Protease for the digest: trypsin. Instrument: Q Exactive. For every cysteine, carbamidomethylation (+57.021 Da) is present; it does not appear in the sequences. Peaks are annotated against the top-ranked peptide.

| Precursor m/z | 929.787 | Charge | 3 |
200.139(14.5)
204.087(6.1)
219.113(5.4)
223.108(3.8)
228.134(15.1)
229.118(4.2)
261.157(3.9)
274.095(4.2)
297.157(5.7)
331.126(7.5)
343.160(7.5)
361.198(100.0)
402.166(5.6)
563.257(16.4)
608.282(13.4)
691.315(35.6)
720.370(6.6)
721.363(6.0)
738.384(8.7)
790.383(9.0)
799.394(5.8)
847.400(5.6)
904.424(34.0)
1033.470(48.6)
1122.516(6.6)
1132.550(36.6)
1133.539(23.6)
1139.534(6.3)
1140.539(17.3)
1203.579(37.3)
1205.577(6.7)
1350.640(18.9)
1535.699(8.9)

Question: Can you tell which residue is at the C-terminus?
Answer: Arginine, written R.

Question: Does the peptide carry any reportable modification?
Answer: Modifications to report: none.

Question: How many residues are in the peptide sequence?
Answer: 25 amino acid residues.

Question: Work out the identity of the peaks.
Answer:
- 361.20: y2
- 563.26: y4
- 691.32: y5
- 790.38: y6
- 904.42: y7
- 1033.47: y8
- 1132.55: y9
- 1203.58: y10
- 1350.64: y11
- 228.13: b2
- 738.38: b6
- 1139.53: b11
- 297.16: b3-H2O
- 720.37: b6-H2O
- 721.36: b6-NH3
- 1122.52: b11-NH3
- 200.14: a2
- 219.11: int(FA)
- 229.12: int(VE)
- 331.13: int(QSD)
- 343.16: int(VEN)

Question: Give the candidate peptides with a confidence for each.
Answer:
1) QVSYFITGGDALGQFAVENVQSDWR	almost certain

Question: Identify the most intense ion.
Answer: m/z 361.198, ion y2, the last 2 residues (WR), charge 1+.